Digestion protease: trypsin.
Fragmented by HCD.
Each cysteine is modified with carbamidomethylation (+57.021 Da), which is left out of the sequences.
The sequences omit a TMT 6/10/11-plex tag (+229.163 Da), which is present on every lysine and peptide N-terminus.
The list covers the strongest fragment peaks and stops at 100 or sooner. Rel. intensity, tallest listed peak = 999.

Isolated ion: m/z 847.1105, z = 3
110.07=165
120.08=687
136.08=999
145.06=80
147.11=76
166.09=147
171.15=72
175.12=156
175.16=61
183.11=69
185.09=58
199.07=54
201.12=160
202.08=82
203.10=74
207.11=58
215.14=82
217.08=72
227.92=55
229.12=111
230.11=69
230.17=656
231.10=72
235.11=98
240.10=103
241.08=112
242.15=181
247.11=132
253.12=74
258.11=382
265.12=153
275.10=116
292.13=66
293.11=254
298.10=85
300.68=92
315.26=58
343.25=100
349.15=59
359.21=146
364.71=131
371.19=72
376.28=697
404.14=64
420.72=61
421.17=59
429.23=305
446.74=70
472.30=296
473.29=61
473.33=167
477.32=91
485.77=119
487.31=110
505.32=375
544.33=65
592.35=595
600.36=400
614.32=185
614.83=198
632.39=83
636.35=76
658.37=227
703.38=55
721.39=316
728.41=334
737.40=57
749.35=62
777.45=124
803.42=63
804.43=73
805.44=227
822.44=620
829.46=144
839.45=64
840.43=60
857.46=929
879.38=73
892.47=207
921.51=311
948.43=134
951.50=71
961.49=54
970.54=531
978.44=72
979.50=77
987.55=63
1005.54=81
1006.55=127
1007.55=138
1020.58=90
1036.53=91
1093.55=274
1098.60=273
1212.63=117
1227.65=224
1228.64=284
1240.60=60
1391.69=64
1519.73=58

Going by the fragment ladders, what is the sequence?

Neutral mass 2538.310 Da (precursor m/z 847.1105, 3+).

With water plus a proton (19.018) as the starting point, the y ladder from the C-terminus reads:
y1 376.28: +357.26 = K(+229.16)
y2 505.32: +129.04 = E
y3 592.35: +87.03 = S
y4 721.39: +129.04 = E
y5 822.44: +101.05 = T
y6 921.51: +99.07 = V
y7 1020.58: +99.07 = V
The gap from the last y ion to the whole peptide (MH+) is 1518.74, which corresponds to an unassigned stretch

b series from the N-terminal end, starting value H+ (1.007):
b1 359.21: +358.20 = E with the terminal +229.16
b2 472.30: +113.09 = L/I
b3 600.36: +128.06 = Q
b4 728.41: +128.05 = Q
b5 857.46: +129.05 = E
b6 970.54: +113.08 = L/I
b7 1098.60: +128.06 = Q
b8 1227.65: +129.05 = E

Across the two ladders, b 1227.65 to the complement of y 1020.58: 292.09 = maybe E + Y; order not shown

These singly charged ions give only part of the sequence: ELQQELQE[gap 292.09]VVTESEK. L = Leu or Ile.

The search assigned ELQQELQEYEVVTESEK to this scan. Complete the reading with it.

- YE: calculated 292.106, observed 292.09
Total: 2538.311 Da calculated, 2538.310 Da from the precursor.

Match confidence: almost certain
Peak identities: Imm-Y (136.08), internal VT-H2O (183.11), internal ES-H2O (199.07), internal VT (201.12), internal TE-CO (203.10), internal ES (217.08), internal EV (229.12), internal QE-CO (230.11), intact tag (230.17), internal TE (231.10), internal QE-H2O (240.10), internal LQ (242.15), internal QE (258.11), internal EY-CO (265.12), internal EY-H2O (275.10), internal EY (293.11), b1 (359.21), internal QEL (371.19), y1 (376.28), internal QEY (421.17), internal EVVT (429.23), b2 (472.30), y2-H2O (487.31), y2 (505.32), y3 (592.35), b3 (600.36), y4-H2O (703.38), y4 (721.39), b4 (728.41), y5-H2O (804.43), y5 (822.44), b5-H2O (839.45), b5-NH3 (840.43), b5 (857.46), y6 (921.51), y14-H2O(2+) (961.49), b6 (970.54), y7 (1020.58), b7 (1098.60), b8 (1227.65), b8 M+1 (1228.64)